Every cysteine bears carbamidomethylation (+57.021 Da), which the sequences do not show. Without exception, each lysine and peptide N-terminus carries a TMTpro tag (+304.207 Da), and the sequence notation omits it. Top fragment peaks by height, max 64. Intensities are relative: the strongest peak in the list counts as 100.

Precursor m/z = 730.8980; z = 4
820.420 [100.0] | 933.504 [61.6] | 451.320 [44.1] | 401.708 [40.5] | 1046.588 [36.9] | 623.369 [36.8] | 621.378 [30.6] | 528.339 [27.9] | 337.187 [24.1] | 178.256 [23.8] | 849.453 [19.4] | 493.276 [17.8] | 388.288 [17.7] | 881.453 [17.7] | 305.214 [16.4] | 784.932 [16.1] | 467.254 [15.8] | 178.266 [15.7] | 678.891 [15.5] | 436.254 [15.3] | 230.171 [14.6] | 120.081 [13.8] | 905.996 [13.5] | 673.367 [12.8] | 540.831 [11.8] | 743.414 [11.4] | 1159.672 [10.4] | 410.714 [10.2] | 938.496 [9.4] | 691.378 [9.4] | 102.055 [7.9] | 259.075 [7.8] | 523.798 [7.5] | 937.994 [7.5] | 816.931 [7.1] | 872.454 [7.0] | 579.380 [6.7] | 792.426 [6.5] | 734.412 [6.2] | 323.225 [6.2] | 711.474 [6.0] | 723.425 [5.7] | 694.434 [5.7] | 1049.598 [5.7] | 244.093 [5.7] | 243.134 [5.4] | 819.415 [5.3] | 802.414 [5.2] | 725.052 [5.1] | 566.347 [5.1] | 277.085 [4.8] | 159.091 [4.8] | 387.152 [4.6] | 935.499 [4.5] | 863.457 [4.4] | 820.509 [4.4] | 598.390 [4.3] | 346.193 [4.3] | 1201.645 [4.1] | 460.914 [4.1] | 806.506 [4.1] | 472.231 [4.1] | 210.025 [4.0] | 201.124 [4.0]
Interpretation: MGPTELLIEM(ox)EDWKGDK, 99%
Mods: oxidation on M10
Error: +2.9 ppm
Explained intensity: 67%
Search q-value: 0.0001
Protein: Fibrinogen beta chain (Fgb, Q8K0E8)
Species: Mus musculus
Neutral mass: 2919.563 Da
Peaks accounted for: 102.055 (imm(E)), 159.091 (imm(W)), 243.134 (internal-EL), 259.075 (internal-EM(ox)-H2O), 277.085 (internal-EM(ox)), 305.214 (intact tag), 436.254 (b1), 451.320 (y1), 493.276 (b2), 528.339 (y4++), 566.347 (y2), 621.378 (y5++), 623.369 (y3), 673.367 (b4-H2O), 678.891 (y6++), 691.378 (b4), 734.412 (y7-H2O++), 743.414 (y7++), 784.932 (y8-CH4SO++), 792.426 (a5), 802.414 (b5-H2O), 816.931 (y8++), 820.420 (b5), 849.453 (y9-CH4SO++), 863.457 (internal-EDWK), 872.454 (y9-H2O++), 881.453 (y9++), 905.996 (y10-CH4SO++), 933.504 (b6), 937.994 (y10++), 938.496 (y10++ isotope), 1046.588 (b7), 1159.672 (b8)

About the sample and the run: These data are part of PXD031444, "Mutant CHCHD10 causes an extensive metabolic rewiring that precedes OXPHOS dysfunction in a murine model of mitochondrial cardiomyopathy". Species: Mus musculus. Conditions of this sample: material: heart. Protein cleavage by trypsin. Recorded with HCD fragmentation (instrument: Orbitrap Fusion Lumos).